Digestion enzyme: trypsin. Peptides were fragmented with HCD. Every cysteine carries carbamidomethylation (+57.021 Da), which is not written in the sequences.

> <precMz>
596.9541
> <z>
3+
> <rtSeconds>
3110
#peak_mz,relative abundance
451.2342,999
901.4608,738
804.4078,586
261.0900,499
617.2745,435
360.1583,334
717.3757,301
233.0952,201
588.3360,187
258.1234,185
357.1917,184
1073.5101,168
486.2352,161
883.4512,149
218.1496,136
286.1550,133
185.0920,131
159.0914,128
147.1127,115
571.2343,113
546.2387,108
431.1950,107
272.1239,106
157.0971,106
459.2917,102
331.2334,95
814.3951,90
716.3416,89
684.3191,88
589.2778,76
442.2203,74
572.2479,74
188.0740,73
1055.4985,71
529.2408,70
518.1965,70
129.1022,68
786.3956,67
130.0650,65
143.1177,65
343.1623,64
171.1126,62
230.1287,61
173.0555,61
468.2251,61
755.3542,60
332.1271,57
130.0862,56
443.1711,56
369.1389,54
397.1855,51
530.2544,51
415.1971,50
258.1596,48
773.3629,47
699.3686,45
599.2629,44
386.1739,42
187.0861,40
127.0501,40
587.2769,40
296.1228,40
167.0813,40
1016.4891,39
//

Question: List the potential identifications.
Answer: MEVWAVGDPSEEQLAK (high, 99%)

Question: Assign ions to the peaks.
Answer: 129.1022: y1-H2O+; 130.0862: y1-NH3+; 143.1177: internal-AV-CO; 147.1127: y1+; 157.0971: internal-VG; 159.0914: imm(W); 167.0813: internal-PS-H2O; 171.1126: internal-AV; 173.0555: internal-GD; 185.0920: internal-PS; 218.1496: y2+; 230.1287: internal-WA-CO; 233.0952: a2+; 258.1234: internal-WA; 261.0900: b2+; 272.1239: internal-VGD; 286.1550: y5-NH3++; 331.2334: y3+; 343.1623: internal-AVGD; 357.1917: internal-VWA; 360.1583: b3+; 397.1855: internal-EVW-H2O; 415.1971: internal-EVW; 451.2342: y8++; 459.2917: y4+; 486.2352: internal-EVWA; 546.2387: b4+; 571.2343: internal-PSEEQ; 588.3360: y5+; 589.2778: a5+; 599.2629: b5-H2O+; 617.2745: b5+; 684.3191: internal-PSEEQL; 699.3686: y6-H2O+; 716.3416: b6+; 717.3757: y6+; 755.3542: b7-H2O+; 773.3629: b7+; 786.3956: y7-H2O+; 804.4078: y7+; 883.4512: y8-H2O+; 901.4608: y8+; 1016.4891: y9+; 1055.4985: y10-H2O+; 1073.5101: y10+

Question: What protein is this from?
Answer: MTOR-associated protein MEAK7 (MEAK7, Q6P9B6), residues 406 to 421.

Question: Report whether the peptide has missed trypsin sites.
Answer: None present.